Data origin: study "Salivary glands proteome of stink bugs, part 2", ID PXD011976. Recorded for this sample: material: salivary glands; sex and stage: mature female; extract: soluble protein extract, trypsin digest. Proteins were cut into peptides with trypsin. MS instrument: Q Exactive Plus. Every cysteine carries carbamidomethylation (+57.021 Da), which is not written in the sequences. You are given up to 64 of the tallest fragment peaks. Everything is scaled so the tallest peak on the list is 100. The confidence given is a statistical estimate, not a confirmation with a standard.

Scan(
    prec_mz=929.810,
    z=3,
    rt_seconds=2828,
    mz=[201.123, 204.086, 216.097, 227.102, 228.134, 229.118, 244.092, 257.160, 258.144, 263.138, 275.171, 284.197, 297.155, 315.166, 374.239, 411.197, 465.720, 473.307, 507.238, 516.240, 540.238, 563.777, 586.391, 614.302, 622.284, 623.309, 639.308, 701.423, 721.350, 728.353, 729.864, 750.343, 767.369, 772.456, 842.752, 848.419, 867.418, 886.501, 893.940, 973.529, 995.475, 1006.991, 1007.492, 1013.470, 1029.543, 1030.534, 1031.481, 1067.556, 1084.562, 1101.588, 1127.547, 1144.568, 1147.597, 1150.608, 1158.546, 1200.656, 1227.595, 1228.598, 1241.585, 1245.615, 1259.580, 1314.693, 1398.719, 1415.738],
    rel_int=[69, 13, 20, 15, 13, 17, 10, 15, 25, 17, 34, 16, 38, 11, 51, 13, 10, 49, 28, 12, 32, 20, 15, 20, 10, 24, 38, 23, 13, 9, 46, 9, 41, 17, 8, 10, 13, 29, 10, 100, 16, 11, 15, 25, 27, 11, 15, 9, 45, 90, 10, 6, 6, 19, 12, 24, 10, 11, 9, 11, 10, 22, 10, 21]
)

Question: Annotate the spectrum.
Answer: a2 at 201.12, internal TN at 216.10, internal VQ at 228.13, b2 at 229.12, internal NE at 244.09, y2-H2O at 257.16, y2-NH3 at 258.14, y2 at 275.17, internal PAQ at 297.16, internal TNV at 315.17, y3 at 374.24, internal PAQN at 411.20, y4 at 473.31, internal PAQNE at 540.24, y5 at 586.39, b6-NH3 at 622.28, b6 at 639.31, y6 at 701.42, b7-H2O at 750.34, y7 at 772.46, b8 at 867.42, y8 at 886.50, y9 at 973.53, b9 at 995.48, y10-NH3 at 1084.56, y10 at 1101.59, b10 at 1158.55, y11 at 1200.66, b11-H2O at 1241.59, b11 at 1259.58, y12 at 1314.69, y13-NH3 at 1398.72, y13 at 1415.74

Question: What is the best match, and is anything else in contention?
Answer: DIPAQNEVQYTLTNVQSNADIVVQK
P(correct): 99%

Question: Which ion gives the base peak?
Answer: Peak at m/z 973.529, assigned y9: the last 9 residues (SNADIVVQK), charge 1+.

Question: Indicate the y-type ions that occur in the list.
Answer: y2, y3, y4, y5, y6, y7, y8, y9, y10, y11, y12 and y13.